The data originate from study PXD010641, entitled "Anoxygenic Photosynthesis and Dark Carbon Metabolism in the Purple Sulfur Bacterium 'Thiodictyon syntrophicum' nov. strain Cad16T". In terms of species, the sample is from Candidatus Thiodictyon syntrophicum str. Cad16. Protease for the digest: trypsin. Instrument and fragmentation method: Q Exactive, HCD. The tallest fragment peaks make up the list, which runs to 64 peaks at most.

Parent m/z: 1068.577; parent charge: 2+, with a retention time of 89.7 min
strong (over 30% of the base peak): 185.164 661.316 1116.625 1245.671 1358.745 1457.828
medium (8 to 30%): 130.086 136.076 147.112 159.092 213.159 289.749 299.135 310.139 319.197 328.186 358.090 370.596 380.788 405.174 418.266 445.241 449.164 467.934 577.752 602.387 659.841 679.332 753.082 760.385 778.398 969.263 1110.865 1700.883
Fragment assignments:
m/z 147.112: y1 +K
m/z 319.197: y3 +TA
m/z 418.266: y4 +V
m/z 602.387: y6 +AI
m/z 1116.625: y11
m/z 1245.671: y12 +E
m/z 1358.745: y13 +I
m/z 1457.828: y14 +V
m/z 213.159: b2 +LV
m/z 328.186: b3 +D
m/z 679.332: b6 +TSY
m/z 778.398: b7 +V
m/z 130.086: y1-NH3
m/z 661.316: b6-H2O
m/z 760.385: b7-H2O
m/z 1700.883: b16-H2O
m/z 185.164: a2
m/z 136.076: imm. Y
Potential peptides: {"LVDTSYVIENDATLAIVTAK": 0.99}
Modified residues: none | Calculated mass: 2135.1362 Da | Intensity explained: 75% | Taxon: Candidatus Thiodictyon | Neutral mass: 2135.139 Da